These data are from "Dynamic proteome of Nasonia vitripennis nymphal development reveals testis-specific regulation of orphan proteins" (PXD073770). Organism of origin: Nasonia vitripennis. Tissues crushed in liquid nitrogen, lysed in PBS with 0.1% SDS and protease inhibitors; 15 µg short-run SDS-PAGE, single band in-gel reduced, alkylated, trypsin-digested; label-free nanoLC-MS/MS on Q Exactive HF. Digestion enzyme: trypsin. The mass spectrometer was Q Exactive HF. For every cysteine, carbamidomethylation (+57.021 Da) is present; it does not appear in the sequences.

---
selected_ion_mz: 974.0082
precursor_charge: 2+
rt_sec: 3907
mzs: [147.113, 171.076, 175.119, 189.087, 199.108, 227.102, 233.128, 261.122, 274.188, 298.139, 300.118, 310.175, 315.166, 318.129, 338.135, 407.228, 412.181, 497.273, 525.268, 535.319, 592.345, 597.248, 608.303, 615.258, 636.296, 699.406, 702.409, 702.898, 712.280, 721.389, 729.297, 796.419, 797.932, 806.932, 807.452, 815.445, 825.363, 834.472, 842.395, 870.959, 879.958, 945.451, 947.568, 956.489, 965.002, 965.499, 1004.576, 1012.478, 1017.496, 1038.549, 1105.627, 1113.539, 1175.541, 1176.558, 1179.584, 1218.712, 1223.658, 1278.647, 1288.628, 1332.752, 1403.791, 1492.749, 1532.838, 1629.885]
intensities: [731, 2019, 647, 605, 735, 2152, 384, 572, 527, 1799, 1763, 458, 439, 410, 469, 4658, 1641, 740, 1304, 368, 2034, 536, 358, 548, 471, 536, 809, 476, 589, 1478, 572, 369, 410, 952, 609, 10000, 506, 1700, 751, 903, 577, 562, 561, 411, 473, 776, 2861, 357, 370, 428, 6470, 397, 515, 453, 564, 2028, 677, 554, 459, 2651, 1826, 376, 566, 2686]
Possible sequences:
* STEPEANITGLLEGKPYK [confident, 99%]
Chemical formula: C86H139N21O30
Mass error: +1.1 ppm
Intensity explained: 84%
Neutral mass: 1946.002 Da
Order not fixed by the main ion series: S1-T2
Interpreted peaks:
m/z 815.445: y15++
m/z 1105.627: y10
m/z 407.228: y3
m/z 1004.576: y9
m/z 1629.885: y15
m/z 1332.752: y12
m/z 227.102: internal EP
m/z 592.345: y5
m/z 1218.712: y11
m/z 171.076: b2-H2O
m/z 1403.791: y13
m/z 298.139: internal PEA
m/z 300.118: b3-H2O
m/z 834.472: y7
m/z 412.181: internal PEAN
m/z 721.389: y6
m/z 525.268: internal PEANI
m/z 806.932: y15-NH3++
m/z 870.959: y16-H2O++
m/z 965.499: precursor-NH3++
m/z 842.395: b8
m/z 199.108: internal EP-CO
m/z 147.113: y1
m/z 189.087: b2
m/z 712.280: b7-NH3
m/z 879.958: y16++
m/z 261.122: internal PY
m/z 729.297: b7
m/z 1532.838: y14
m/z 947.568: y8
m/z 615.258: b6
m/z 597.248: b6-H2O
m/z 825.363: b8-NH3
m/z 965.002: precursor-H2O++
m/z 310.175: y2
m/z 315.166: internal EGK
m/z 318.129: b3
m/z 1113.539: b11
m/z 233.128: internal PY-CO
m/z 535.319: y4